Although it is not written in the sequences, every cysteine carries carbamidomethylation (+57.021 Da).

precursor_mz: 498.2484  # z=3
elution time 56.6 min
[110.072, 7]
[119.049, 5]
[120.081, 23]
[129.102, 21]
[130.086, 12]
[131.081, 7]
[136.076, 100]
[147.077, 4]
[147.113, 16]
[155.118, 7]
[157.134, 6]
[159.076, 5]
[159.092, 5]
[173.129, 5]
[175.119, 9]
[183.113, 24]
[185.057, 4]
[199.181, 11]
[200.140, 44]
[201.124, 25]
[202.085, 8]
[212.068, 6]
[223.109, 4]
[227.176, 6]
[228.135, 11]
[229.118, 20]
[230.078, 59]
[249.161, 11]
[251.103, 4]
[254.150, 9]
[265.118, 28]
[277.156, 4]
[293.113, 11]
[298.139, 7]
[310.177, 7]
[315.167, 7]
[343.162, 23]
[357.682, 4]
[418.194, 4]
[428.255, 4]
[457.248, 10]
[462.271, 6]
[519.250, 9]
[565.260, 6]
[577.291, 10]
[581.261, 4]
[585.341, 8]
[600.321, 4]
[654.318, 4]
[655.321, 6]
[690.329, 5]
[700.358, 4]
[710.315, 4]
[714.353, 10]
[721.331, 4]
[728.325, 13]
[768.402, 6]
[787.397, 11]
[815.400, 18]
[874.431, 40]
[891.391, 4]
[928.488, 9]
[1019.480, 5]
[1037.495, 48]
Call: LDNIYSSDKFYK
Confidence in the match: 99%
Runners-up: none in contention
PTMs: none | Monoisotopic mass: 1491.7246 Da | Error: -0.8 ppm | Matched intensity: 64% | Bond coverage: 10 of 11 | From protein: Apolipoprotein B-100 (APOB, P04114) | Position in protein: 1770-1781 | Species: Homo sapiens | Stretches of unproven order: S7-D8
Peak annotations: 147.113 y1 | 310.177 y2 | 457.248 y3 | 585.341 y4 | 787.397 y6 | 874.431 y7 | 1037.495 y8 | 519.250 y8^2+ | 690.329 y11^2+ | 229.118 b2 | 343.162 b3 | 129.102 y1-H2O | 130.086 y1-NH3 | 147.077 y2-NH3^2+ | 201.124 a2 | 315.167 a3 | 200.140 NI-CO internal | 223.109 YS-CO internal | 228.135 NI internal | 230.078 DN internal | 249.161 IY-CO internal | 251.103 YS internal | 277.156 IY internal | 418.194 SSDK internal | 120.081 Imm-F | 136.076 Imm-Y
Further peaks fit a co-eluting peptide: YEASILTHDSSIR [z=3] - 175.119 y1 | 293.113 b2 | 462.271 y4 | 577.291 y5 | 714.353 y6 | 815.400 y7 | 928.488 y8

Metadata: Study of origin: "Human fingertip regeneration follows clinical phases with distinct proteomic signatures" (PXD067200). The sample was taken from Homo sapiens. Conditions of this sample: material: wound fluid; clinical group: fingertip amputation wound; treatment: silicone finger cap. The proteins had been digested by trypsin. Instrument: Q Exactive HF.